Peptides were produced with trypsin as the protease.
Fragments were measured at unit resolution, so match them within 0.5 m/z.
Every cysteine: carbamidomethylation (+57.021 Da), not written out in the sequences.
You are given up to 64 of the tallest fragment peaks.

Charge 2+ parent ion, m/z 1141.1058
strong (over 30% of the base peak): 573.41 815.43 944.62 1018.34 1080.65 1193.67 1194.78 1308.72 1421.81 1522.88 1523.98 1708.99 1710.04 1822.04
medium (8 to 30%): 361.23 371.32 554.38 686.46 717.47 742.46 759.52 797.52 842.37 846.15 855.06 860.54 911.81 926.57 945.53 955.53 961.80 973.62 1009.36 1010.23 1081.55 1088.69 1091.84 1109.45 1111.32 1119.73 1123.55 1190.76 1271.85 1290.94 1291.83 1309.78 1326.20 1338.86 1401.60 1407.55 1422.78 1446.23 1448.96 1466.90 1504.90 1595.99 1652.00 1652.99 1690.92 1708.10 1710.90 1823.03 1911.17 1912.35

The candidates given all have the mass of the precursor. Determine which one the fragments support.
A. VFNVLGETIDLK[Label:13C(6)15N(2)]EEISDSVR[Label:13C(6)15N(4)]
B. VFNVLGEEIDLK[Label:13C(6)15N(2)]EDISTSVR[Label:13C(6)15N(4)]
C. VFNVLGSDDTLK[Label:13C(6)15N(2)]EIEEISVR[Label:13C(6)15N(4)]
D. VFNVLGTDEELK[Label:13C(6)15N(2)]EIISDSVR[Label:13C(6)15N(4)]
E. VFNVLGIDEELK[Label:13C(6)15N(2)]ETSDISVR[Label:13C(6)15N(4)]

Option: A; peptide: VFNVLGETIDLK[Label:13C(6)15N(2)]EEISDSVR[Label:13C(6)15N(4)].

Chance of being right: 0.99
Ions assigned: 371.32 = y3 | 686.46 = y6 | 815.43 = y7 | 944.62 = y8 | 1080.65 = y9 | 1193.67 = y10 | 1308.72 = y11 | 1421.81 = y12 | 1522.88 = y13 | 1652.00 = y14 | 1708.99 = y15 | 1822.04 = y16 | 911.81 = y16^2+ | 1018.34 = y18^2+ | 1091.84 = y19^2+ | 361.23 = b3 | 759.52 = b7 | 860.54 = b8 | 973.62 = b9 | 1088.69 = b10 | 1466.90 = b13 | 1595.99 = b14 | 1911.17 = b17 | 797.52 = y7-18 | 926.57 = y8-18 | 1504.90 = y13-18 | 742.46 = b7-17 | 955.53 = b9-18 | 1448.96 = b13-18 | 573.41 = y5 or b5 | 846.15 = y15-18^2+ or b15-18^2+ | 855.06 = y15^2+ or b15^2+ | 1690.92 = y15-18 or b15-18 | 945.53 = y8 isotope | 1081.55 = y9 isotope | 1194.78 = y10 isotope | 1309.78 = y11 isotope | 1422.78 = y12 isotope | 1523.98 = y13 isotope | 1652.99 = y14 isotope | 1710.04 = y15 isotope | 1823.03 = y16 isotope | 1912.35 = b17 isotope